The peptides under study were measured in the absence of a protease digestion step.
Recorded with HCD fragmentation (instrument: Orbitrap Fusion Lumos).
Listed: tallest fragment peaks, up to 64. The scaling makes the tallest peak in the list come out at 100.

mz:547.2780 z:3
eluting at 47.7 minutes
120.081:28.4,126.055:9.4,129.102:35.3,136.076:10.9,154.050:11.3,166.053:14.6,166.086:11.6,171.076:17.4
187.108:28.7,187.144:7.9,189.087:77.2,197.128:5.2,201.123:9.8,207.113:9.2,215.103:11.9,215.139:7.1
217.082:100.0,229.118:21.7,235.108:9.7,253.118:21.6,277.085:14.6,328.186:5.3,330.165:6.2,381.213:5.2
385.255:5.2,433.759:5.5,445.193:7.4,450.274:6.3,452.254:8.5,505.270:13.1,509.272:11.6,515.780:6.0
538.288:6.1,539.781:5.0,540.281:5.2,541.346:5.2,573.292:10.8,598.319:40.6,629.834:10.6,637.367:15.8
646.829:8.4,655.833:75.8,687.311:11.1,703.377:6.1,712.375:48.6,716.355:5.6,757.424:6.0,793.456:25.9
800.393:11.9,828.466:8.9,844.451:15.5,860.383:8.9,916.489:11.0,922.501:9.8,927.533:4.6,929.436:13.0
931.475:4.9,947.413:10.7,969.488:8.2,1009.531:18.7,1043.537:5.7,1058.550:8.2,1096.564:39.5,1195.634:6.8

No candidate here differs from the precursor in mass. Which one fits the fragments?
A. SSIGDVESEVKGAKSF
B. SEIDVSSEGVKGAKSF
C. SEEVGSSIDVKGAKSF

B = SEIDVSSEGVKGAKSF.

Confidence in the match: confident
Labelled peaks: 166.086 is y1, 253.118 is y2, 381.213 is y3, 452.254 is y4, 509.272 is y5, 637.367 is y6, 793.456 is y8, 922.501 is y9, 1009.531 is y10, 505.270 is y10^2, 1096.564 is y11, 1195.634 is y12, 598.319 is y12^2, 655.833 is y13^2, 712.375 is y14^2, 217.082 is b2, 330.165 is b3, 445.193 is b4, 235.108 is y2-H2O, 539.781 is y11-H2O^2, 646.829 is y13-H2O^2, 703.377 is y14-H2O^2, 189.087 is a2, 187.108 is int VS, 201.123 is int ID-CO, 215.103 is int DV, 229.118 is int ID, 328.186 is int IDV, 385.255 is int KGAK, 120.081 is immonium F, 540.281 is y11-H2O^2 isotope
Apparently also in the isolation window: FSSDHLIEM[+15.9949] [z=2] - 166.053 is y1, 687.311 is b6, 800.393 is b7, 860.383 is y7, 929.436 is b8, 947.413 is y8